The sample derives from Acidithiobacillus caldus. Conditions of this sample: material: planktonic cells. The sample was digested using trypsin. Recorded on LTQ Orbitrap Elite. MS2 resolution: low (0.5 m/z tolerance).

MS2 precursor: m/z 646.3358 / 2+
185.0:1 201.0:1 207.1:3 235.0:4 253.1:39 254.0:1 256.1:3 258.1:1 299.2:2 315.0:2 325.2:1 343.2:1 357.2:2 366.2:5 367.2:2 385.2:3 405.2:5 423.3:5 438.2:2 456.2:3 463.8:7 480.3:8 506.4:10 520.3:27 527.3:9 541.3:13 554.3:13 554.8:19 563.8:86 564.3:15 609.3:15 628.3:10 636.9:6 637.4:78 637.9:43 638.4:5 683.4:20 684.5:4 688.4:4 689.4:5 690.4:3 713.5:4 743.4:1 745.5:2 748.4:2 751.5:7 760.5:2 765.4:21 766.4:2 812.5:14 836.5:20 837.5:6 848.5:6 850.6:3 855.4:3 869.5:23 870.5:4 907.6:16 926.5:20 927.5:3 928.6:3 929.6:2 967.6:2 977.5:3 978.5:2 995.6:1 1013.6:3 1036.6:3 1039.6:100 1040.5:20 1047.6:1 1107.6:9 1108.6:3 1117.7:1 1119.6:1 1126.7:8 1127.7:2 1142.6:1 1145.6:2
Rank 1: ALAEAAREGGLSF (prob. 99%)
Precursor error: +0.2 ppm
Explained intensity: 74%
Backbone bonds with an ion: 11 of 12
Source protein: Large ribosomal subunit protein uL18 (rplR, A0A1E7YQY6)
Location: 106-118
Observed mass: 1290.657 Da
Order not fixed by the main ion series: A1-L2
Explained peaks: 253.1 = y2 | 366.2 = y3 | 423.3 = y4 | 480.3 = y5 | 609.3 = y6 | 765.4 = y7 | 836.5 = y8 | 907.6 = y9 | 1036.6 = y10 | 1107.6 = y11 | 554.3 = y11²⁺ | 256.1 = b3 | 385.2 = b4 | 456.2 = b5 | 527.3 = b6 | 683.4 = b7 | 812.5 = b8 | 869.5 = b9 | 926.5 = b10 | 1039.6 = b11 | 520.3 = b11²⁺ | 1126.7 = b12 | 563.8 = b12²⁺ | 405.2 = y4-H2O | 438.2 = b5-H2O | 357.2 = a4 | 637.4 = parent-H2O²⁺ | 684.5 = b7 M+1 | 766.4 = y7 M+1 | 837.5 = y8 M+1 | 870.5 = b9 M+1 | 927.5 = b10 M+1 | 1040.5 = b11 M+1 | 1127.7 = b12 M+1